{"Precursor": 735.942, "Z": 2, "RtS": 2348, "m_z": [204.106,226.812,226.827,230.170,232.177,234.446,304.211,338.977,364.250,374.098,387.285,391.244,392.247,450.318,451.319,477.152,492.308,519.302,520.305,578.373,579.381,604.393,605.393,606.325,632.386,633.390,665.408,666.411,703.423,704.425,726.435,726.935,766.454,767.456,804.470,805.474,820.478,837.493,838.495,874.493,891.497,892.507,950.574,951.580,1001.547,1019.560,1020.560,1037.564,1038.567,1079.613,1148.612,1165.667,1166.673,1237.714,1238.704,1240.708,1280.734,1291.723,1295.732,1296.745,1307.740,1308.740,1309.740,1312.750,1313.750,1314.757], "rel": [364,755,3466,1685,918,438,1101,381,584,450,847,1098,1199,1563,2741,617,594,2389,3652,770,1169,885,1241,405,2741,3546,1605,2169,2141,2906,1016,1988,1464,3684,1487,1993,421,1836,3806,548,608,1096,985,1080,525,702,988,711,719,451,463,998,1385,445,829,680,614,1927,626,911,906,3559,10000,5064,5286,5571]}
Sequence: [TMTpro]-SQIATSQK[TMTpro] (0.99)
Theoretical neutral mass: 1469.8699 Da
Share of listed intensity explained: 32%
Cleavages seen: 7 of 7
Neutral mass: 1469.869 Da
What each peak is:
- a1, 364.250
- b1, 392.247
- y1, 451.319
- a2, 492.308
- b2, 520.305
- y2, 579.381
- a3, 605.393
- b3, 633.390
- y3, 666.411
- b4, 704.425
- prec-H2O++, 726.935
- y4, 767.456
- b5, 805.474
- y5-H2O, 820.478
- y5, 838.495
- b6-H2O, 874.493
- b6, 892.507
- y6, 951.580
- b7, 1020.560

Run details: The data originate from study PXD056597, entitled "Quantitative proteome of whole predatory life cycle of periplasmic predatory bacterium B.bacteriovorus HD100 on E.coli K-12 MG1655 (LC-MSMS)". Derived from Bdellovibrio bacteriovorus HD100. Sample details: strain: HD100 and K-12 MG1655; material: cell pellet; genotype: wild type; medium: Ca/HEPES buffer. The digest was prepared with trypsin. Acquired on Orbitrap Fusion Lumos.